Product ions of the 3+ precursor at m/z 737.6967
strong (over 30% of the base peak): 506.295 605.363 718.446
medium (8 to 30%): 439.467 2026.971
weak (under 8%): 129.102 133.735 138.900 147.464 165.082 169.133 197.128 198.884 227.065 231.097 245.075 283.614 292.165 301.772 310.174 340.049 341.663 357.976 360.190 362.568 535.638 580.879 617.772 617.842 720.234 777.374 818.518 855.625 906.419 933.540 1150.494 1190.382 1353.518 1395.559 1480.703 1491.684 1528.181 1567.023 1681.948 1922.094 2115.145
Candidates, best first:
#1 KTEM(ox)GLTEEDEDVLVPVYK, 90%
Modifications: oxidation on M4; Error: +0.8 ppm; Cleavages seen: 7 of 18; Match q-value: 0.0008; Observed mass: 2210.068 Da; Order taken from the database: K1-T7, E9-D10, E11-V13, P16-V17, Y18-K19
Marked peaks: y1-H2O = 129.102 | internal VP-CO = 169.133 | internal VP = 197.128 | internal ED-H2O = 227.065 | internal TE = 231.097 | internal ED = 245.075 | y2-H2O = 292.165 | y2 = 310.174 | internal PVY = 360.190 | y4 = 506.295 | y5 = 605.363 | y6 = 718.446 | b7 = 777.374 | b8 = 906.419 | b10 = 1150.494

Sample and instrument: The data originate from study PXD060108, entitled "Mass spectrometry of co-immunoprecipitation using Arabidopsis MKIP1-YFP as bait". Source species: Arabidopsis thaliana. Soluble leaf proteins immunoprecipitated with anti-YFP µMACS beads; TCA precipitation, microwave trypsin digestion, optional Phoenix cleanup; nanoAcquity C18 90-min gradient, Q Exactive DDA top12 HCD; MaxQuant. Recorded for this sample: strain: Col-0; extract: anti-YFP co-immunoprecipitate. For digestion, trypsin was used. Instrument of acquisition: Q Exactive. Peaks come from MaxQuant's processed lists, in which most multiply charged fragments are given as 1+.